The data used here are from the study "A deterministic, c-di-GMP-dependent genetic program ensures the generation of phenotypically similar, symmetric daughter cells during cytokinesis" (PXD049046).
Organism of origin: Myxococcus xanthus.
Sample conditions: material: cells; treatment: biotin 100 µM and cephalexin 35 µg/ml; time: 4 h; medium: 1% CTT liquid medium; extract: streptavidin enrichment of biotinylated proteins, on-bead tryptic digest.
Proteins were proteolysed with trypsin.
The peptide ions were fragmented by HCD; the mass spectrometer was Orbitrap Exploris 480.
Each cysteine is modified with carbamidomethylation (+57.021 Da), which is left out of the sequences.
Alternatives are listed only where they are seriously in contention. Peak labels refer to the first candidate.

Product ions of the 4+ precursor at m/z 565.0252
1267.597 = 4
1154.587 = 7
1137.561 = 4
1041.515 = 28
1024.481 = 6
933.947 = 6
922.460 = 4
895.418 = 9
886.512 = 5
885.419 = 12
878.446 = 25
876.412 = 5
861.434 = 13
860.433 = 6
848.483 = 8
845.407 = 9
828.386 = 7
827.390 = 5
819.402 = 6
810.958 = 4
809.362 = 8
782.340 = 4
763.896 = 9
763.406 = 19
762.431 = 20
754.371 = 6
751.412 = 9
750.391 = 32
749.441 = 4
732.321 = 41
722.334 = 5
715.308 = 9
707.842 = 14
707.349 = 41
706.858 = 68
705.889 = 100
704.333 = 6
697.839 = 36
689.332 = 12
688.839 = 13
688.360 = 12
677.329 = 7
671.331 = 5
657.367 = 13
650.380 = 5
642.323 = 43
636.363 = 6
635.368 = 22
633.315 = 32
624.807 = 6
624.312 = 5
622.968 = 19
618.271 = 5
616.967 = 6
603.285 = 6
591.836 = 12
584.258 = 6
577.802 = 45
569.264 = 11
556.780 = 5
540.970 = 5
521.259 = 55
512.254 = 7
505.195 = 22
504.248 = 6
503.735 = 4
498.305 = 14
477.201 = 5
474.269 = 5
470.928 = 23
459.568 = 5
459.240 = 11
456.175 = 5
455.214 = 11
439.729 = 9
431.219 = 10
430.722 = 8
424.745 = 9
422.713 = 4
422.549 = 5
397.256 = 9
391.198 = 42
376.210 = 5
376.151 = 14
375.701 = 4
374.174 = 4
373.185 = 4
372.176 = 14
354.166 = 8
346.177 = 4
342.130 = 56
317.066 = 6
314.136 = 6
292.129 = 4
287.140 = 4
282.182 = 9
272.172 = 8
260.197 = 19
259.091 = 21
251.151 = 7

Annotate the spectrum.
251.151 → internal-HI
259.091 → internal-EE
260.197 → y2
292.129 → internal-YQ
342.130 → internal-PDE
354.166 → internal-ELE-H2O
372.176 → internal-ELE
373.185 → b3-H2O
374.174 → b3-NH3
375.701 → y6(2+)
376.151 → internal-YPD
391.198 → b3
397.256 → y3
430.722 → y7-H2O(2+)
431.219 → y7-NH3(2+)
439.729 → y7(2+)
455.214 → internal-PDEL
498.305 → y4
505.195 → internal-YPDE
512.254 → y8-H2O(2+)
521.259 → y8(2+)
577.802 → y9(2+)
584.258 → internal-PDELE
603.285 → b5
622.968 → y15(3+)
633.315 → y10-H2O(2+)
635.368 → y5
642.323 → y10(2+)
677.329 → y16(3+)
697.839 → y11-H2O(2+)
704.333 → b17(3+)
732.321 → b6
750.391 → y6
819.402 → y13-NH3(2+)
827.390 → b7-H2O
828.386 → b7-NH3
845.407 → b7
860.433 → y7-H2O
861.434 → y7-NH3
876.412 → y14-H2O(2+)
878.446 → y7
885.419 → y14(2+)
933.947 → y15(2+)
1024.481 → y8-NH3
1041.515 → y8
1137.561 → y9-NH3
1154.587 → y9

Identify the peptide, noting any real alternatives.
NIYPDELEELYQDHTHIK (high, 99%)